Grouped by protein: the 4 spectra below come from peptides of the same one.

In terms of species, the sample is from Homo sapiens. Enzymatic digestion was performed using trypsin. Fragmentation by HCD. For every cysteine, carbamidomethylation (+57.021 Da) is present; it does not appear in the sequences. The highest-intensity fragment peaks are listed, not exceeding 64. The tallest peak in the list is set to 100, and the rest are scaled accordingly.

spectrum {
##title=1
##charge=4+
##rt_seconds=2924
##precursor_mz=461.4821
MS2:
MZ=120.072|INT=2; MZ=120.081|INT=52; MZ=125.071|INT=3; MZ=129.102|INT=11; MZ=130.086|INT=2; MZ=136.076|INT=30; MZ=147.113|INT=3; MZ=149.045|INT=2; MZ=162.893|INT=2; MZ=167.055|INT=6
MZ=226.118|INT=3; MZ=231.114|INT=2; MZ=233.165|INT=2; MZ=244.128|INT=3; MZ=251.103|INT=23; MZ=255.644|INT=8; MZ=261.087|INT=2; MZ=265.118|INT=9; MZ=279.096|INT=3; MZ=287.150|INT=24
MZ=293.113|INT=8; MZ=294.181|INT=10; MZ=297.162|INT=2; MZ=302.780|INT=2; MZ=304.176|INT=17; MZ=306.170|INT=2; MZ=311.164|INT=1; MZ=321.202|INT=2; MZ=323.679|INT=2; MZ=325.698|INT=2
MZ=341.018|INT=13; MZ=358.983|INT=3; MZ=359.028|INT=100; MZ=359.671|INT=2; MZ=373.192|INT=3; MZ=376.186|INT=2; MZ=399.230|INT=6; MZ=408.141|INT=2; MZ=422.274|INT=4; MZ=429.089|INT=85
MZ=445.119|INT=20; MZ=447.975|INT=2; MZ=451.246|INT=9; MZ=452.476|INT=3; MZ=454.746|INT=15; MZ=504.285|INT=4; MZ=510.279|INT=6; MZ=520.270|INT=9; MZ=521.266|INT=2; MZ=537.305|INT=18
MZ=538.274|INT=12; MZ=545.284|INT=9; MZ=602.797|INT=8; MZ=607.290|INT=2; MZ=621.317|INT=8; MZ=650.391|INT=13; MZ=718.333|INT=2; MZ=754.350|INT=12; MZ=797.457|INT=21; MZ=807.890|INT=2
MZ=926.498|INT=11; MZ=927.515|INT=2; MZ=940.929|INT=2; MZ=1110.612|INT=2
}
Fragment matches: 147.11: y1 | 294.18: y2 | 422.27: y3 | 537.31: y4 | 650.39: y5 | 325.70: y5++ | 797.46: y6 | 399.23: y6++ | 926.50: y7 | 545.28: y8++ | 602.80: y9++ | 304.18: b2 | 451.25: b3 | 538.27: b4 | 754.35: b6 | 129.10: y1-H2O | 130.09: y1-NH3 | 454.75: y7-H2O++ | 287.15: b2-NH3 | 520.27: b4-H2O | 621.32: b5-H2O | 311.16: b5-H2O++ | 510.28: a4 | 244.13: int. DK | 251.10: int. DY-CO | 265.12: int. YE-CO | 279.10: int. DY | 293.11: int. YE | 376.19: int. FLD | 408.14: int. DYE | 504.29: int. FLDK | 120.08: immonium F | 136.08: immonium Y
Best candidate: FRFSTDYEFLDKFK (0.99)

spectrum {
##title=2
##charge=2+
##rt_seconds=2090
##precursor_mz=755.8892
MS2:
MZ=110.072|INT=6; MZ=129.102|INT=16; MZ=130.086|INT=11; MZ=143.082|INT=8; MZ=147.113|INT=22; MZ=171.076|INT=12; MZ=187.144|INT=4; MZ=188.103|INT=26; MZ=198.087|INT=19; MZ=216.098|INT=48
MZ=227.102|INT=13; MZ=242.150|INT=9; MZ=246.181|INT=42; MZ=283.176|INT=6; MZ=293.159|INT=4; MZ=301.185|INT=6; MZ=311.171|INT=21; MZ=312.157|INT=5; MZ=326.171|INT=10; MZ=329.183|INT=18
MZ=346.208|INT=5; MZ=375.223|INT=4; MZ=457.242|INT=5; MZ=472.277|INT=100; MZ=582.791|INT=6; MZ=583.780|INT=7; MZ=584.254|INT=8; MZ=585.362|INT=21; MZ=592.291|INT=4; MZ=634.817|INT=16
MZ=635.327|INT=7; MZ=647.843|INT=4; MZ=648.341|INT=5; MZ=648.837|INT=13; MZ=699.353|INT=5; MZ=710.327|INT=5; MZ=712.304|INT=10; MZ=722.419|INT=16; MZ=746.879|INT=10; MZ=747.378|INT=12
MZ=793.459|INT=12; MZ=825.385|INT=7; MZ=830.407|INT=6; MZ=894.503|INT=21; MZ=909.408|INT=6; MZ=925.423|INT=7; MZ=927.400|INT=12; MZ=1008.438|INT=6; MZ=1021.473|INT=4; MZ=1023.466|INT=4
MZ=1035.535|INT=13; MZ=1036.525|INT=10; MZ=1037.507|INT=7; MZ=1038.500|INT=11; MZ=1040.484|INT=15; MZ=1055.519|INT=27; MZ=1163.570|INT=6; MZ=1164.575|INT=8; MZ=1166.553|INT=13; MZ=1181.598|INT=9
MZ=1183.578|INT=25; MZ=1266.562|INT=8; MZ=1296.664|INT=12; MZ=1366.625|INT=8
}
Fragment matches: 147.11: y1 | 246.18: y2 | 375.22: y3 | 472.28: y4 | 585.36: y5 | 722.42: y6 | 793.46: y7 | 894.50: y8 | 648.34: y11++ | 216.10: b2 | 329.18: b3 | 457.24: b4 | 129.10: y1-H2O | 130.09: y1-NH3 | 1036.53: y9-H2O | 1037.51: y9-NH3 | 1164.58: y10-H2O | 582.79: y10-H2O++ | 198.09: b2-H2O | 311.17: b3-H2O | 312.16: b3-NH3 | 188.10: a2 | 301.19: a3 | 746.88: precursor-H2O++ | 747.38: precursor-NH3++ | 227.10: int. PE | 242.15: int. LQ | 326.17: int. PEV | 110.07: immonium H
Best candidate: NTLQCTAHLPEVK (0.99)

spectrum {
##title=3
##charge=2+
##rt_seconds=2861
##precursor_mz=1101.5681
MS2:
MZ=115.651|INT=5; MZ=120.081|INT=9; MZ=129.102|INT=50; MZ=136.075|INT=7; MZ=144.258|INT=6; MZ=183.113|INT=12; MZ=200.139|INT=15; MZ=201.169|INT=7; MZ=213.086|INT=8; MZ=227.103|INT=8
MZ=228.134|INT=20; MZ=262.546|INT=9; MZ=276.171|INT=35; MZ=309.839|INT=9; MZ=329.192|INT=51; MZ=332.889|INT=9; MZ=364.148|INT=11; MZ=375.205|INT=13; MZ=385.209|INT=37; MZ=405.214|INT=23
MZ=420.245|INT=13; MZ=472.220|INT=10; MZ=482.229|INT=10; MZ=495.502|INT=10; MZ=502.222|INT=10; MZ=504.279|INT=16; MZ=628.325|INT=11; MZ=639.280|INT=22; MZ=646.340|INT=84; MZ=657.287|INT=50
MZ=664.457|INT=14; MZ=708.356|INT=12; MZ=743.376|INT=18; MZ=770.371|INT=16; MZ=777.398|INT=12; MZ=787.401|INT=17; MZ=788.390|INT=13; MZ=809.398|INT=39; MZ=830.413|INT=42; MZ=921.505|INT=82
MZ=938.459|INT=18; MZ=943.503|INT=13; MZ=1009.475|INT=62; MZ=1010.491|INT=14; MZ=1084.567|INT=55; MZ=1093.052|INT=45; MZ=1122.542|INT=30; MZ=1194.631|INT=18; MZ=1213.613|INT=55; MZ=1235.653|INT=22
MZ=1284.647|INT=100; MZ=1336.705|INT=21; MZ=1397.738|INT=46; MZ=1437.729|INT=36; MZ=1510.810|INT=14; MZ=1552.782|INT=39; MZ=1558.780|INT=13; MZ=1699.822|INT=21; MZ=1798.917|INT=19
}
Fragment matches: 420.25: y4 | 646.34: y6 | 809.40: y7 | 938.46: y8 | 1009.48: y9 | 1235.65: y11 | 1336.71: y12 | 1437.73: y13 | 1552.78: y14 | 1699.82: y15 | 1798.92: y16 | 276.17: b2 | 129.10: y1-H2O | 628.33: y6-H2O | 1093.05: precursor-NH3++ | 364.15: int. FDT | 375.21: int. QVF | 120.08: immonium F | 136.08: immonium Y
Best candidate: FKQVFDTTLLAEYPESSVK (0.99)

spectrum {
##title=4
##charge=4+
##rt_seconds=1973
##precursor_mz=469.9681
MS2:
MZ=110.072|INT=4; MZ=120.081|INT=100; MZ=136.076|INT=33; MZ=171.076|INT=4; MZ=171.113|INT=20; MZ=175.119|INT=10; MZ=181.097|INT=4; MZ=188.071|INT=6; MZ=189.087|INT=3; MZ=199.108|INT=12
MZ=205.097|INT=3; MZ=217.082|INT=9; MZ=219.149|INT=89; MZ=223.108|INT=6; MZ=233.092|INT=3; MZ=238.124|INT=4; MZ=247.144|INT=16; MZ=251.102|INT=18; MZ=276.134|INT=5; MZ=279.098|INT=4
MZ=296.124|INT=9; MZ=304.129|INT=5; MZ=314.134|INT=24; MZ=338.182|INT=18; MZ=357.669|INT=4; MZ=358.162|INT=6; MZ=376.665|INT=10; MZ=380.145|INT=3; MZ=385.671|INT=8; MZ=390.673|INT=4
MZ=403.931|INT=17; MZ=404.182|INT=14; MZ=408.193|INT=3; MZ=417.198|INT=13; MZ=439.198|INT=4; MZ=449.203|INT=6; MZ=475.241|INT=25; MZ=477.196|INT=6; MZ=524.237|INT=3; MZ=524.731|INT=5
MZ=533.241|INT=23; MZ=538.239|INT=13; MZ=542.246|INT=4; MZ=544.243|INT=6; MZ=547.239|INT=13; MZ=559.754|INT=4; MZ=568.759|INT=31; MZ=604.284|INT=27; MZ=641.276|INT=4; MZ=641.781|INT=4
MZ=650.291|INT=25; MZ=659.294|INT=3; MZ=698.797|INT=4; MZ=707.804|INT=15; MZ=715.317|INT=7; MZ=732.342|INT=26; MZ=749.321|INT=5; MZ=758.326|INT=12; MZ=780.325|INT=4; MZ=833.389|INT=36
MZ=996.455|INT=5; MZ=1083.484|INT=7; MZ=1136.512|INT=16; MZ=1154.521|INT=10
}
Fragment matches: 175.12: y1 | 338.18: y2 | 475.24: y3 | 238.12: y3++ | 604.28: y4 | 732.34: y5 | 833.39: y6 | 417.20: y6++ | 996.46: y7 | 1083.48: y8 | 542.25: y8++ | 1154.52: y9 | 659.29: y10++ | 544.24: y13+++ | 247.14: b2 | 715.32: y5-NH3 | 357.67: y5-H2O++ | 358.16: y5-NH3++ | 408.19: y6-H2O++ | 533.24: y8-H2O++ | 1136.51: y9-H2O | 568.76: y9-H2O++ | 650.29: y10-H2O++ | 707.80: y11-H2O++ | 758.33: y12-H2O++ | 219.15: a2 | 171.11: int. PT-CO | 181.10: int. PT-H2O | 189.09: int. TD-CO | 199.11: int. PT | 217.08: int. TD | 223.11: int. SY-CO | 233.09: int. SY-H2O | 251.10: int. SY | 279.10: int. DY | 296.12: int. PTD-H2O | 314.13: int. PTD | 380.15: int. TDY | 477.20: int. PTDY | 110.07: immonium H | 120.08: immonium F | 136.08: immonium Y
Best candidate: FVPTDYASYTQEHYR (0.99)

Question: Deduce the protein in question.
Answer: Protein-lysine methyltransferase METTL21C (METTL21C, Q5VZV1).

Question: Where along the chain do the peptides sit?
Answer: FVPTDYASYTQEHYR (58-72), NTLQCTAHLPEVK (156-168), FRFSTDYEFLDKFK (225-238), FKQVFDTTLLAEYPESSVK (237-255).

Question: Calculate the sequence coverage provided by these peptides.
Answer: Out of 264 residues, 59; that is 22%.